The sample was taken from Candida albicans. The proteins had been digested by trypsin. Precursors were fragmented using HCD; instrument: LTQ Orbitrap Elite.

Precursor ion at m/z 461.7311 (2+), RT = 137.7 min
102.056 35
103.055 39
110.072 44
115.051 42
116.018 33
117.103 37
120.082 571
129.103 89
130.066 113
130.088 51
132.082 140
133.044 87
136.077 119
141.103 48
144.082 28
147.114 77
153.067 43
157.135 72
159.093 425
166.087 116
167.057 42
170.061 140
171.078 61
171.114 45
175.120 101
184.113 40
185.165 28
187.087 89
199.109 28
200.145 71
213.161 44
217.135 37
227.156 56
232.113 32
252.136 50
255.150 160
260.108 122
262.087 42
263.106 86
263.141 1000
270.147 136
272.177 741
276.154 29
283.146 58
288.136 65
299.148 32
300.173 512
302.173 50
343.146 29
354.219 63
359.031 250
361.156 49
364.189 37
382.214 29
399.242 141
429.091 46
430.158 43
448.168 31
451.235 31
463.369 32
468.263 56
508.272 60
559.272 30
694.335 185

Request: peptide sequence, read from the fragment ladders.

The precursor ion (m/z 461.7311, charge 2+) has a neutral mass of 921.448 Da.

The y-ion series, read from the C-terminus, with a start of 19.018 (water plus a proton):
y1 166.087: +147.069 = F
y2 263.141: +97.054 = P
y3 364.189: +101.048 = T
MH+ minus the last y ion: 558.27 = a gap that this step does not resolve

b series from the N-terminal end, starting value H+ (1.007):
b2 300.173: +299.166 = possibly L/I + W
b3 399.242: +99.069 = V
b4 559.272: +160.030 = C(+57.02)
Between the last b ion and the whole peptide (MH+ - H2O): 345.17 = a gap that this step does not resolve

So far the sequence reads [gap 299.166]VC(+57.02)TPF, with masses in place of the unread parts.

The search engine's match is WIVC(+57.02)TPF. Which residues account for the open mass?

WI weighs 299.163, for the gap of 299.166.
Its calculated mass is 921.442 Da, and the precursor gives 921.448.

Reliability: 95%
What each peak is: 166.087 = y1+, 263.141 = y2+, 364.189 = y3+, 300.173 = b2+, 399.242 = b3+, 559.272 = b4+, 272.177 = a2+, 171.114 = internal TP-CO, 185.165 = internal IV-CO, 199.109 = internal TP, 213.161 = internal IV, 232.113 = internal VC(+57.02)-CO, 260.108 = internal VC(+57.02), 262.087 = internal C(+57.02)T, 343.146 = internal VC(+57.02)T-H2O, 361.156 = internal VC(+57.02)T, 120.082 = immonium F, 133.044 = immonium C(cam), 159.093 = immonium W